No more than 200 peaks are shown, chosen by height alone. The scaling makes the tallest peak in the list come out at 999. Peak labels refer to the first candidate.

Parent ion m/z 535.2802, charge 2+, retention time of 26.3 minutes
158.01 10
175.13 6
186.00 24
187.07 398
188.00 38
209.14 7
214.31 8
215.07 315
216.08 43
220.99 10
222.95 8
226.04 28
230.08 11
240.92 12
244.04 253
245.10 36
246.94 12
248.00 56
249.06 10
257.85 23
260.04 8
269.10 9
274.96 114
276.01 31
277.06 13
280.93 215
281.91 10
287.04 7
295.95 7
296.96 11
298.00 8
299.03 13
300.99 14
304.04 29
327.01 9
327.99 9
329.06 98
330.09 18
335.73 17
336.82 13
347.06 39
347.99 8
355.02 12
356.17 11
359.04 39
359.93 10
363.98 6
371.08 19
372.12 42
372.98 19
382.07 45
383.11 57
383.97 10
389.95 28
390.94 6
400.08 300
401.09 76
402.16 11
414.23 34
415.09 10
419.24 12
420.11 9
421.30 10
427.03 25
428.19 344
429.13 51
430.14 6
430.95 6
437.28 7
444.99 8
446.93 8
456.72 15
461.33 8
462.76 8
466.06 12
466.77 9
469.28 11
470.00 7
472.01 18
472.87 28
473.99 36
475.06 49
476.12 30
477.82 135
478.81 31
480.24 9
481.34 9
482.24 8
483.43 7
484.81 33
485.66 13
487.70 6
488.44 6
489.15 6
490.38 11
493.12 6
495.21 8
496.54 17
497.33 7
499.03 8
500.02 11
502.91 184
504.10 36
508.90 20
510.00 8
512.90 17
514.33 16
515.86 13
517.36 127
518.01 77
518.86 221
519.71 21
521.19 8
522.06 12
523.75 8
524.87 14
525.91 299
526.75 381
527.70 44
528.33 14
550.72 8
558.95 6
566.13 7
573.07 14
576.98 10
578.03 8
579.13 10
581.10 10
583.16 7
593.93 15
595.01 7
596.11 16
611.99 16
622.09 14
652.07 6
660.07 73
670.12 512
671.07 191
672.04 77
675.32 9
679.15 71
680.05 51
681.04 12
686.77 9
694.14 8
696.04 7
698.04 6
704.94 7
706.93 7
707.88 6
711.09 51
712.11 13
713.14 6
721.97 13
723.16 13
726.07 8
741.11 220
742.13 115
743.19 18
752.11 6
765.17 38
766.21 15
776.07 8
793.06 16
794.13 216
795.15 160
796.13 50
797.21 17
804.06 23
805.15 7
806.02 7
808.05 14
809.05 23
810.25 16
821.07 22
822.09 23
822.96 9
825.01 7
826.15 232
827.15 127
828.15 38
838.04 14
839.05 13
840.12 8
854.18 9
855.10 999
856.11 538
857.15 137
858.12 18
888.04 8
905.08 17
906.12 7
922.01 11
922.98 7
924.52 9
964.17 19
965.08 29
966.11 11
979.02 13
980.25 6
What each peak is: 244.04: y2 +PK, 359.04: y3 +D, 473.99: y4 +D, 670.12: y6 +PV, 741.11: y7 +A, 855.10: y8 +N, 428.19: y8(2+), 215.07: b2 +TL, 329.06: b3 +N, 400.08: b4 +A, 711.09: b7 +PVD, 826.15: b8 +D, 226.04: y2-H2O, 382.07: b4-H2O, 383.11: b4-NH3, 187.07: a2, 372.12: a4, 525.91: precursor-H2O(2+), 359.93: y3 iso1, 383.97: b4-NH3 iso1, 401.09: b4 iso1, 671.07: y6 iso1, 712.11: b7 iso1, 742.13: y7 iso1, 827.15: b8 iso1, 856.11: y8 iso1
Best match: TLNAPVDDPK (99%)
Mods: none
Calculated mass: 1068.5451 Da

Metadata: Proteolysis was carried out with trypsin. MS/MS fragmentation: CID. Fragment m/z values are accurate only to about 0.5.